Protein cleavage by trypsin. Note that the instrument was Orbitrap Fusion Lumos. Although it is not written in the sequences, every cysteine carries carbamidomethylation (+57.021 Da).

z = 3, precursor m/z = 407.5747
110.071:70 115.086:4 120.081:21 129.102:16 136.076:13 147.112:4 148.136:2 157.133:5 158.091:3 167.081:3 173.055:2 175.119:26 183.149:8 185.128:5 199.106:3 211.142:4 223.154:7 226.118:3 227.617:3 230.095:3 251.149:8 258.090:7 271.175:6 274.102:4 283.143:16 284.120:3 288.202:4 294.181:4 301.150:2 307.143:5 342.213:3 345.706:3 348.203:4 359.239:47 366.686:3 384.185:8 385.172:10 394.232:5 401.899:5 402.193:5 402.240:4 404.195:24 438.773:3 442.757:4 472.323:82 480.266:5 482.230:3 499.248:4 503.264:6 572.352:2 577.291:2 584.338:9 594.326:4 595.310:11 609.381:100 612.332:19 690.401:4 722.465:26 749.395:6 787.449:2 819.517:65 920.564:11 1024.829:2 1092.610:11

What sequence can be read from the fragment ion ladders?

Precursor record: m/z 407.5747 | charge 3+ | neutral mass 1219.702 Da.

For the y series, read from the C-terminus and start from water plus a proton (19.018):
y1 175.119: +156.101 = R
y2 288.202: +113.083 = L/I
y3 359.239: +71.037 = A
y4 472.323: +113.084 = L/I
y5 609.381: +137.058 = H
y6 722.465: +113.084 = L/I
y7 819.517: +97.052 = P
y8 920.564: +101.047 = T
y10 1092.610: +172.046 = a gap, perhaps D + G
Beyond the last y ion, up to the whole peptide (MH+): 128.10 = K

b ions read from the N-terminal end; the starting point is a proton (1.007):
b? 301.150: +300.143 = an open gap
b? 402.193: +101.043 = T
b? 499.248: +97.055 = P
b? 612.332: +113.084 = L/I
b? 749.395: +137.063 = H

These steps get as far as K{172.046}TPLHLALR, leaving the gaps open. L = Leu or Ile.

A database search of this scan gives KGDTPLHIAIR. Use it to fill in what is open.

GD weighs 172.048, for the gap of 172.046.
The whole peptide comes to 1219.704 Da, against 1219.702 measured.

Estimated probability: 0.99
Explained peaks:
m/z 175.119: y1
m/z 288.202: y2
m/z 359.239: y3
m/z 472.323: y4
m/z 609.381: y5
m/z 722.465: y6
m/z 819.517: y7
m/z 920.564: y8
m/z 1092.610: y10
m/z 301.150: b3
m/z 402.193: b4
m/z 499.248: b5
m/z 612.332: b6
m/z 749.395: b7
m/z 158.091: y1-NH3
m/z 271.175: y2-NH3
m/z 342.213: y3-NH3
m/z 283.143: b3-H2O
m/z 284.120: b3-NH3
m/z 384.185: b4-H2O
m/z 385.172: b4-NH3
m/z 594.326: b6-H2O
m/z 595.310: b6-NH3
m/z 366.686: b7-NH3++
m/z 584.338: a6
m/z 401.899: precursor-NH3+++
m/z 157.133: int. IA-CO
m/z 173.055: int. GD
m/z 183.149: int. PL-CO
m/z 185.128: int. IA
m/z 199.106: int. TP
m/z 211.142: int. PL
m/z 223.154: int. LH-CO
m/z 251.149: int. LH
m/z 274.102: int. GDT
m/z 348.203: int. PLH
m/z 110.071: H immonium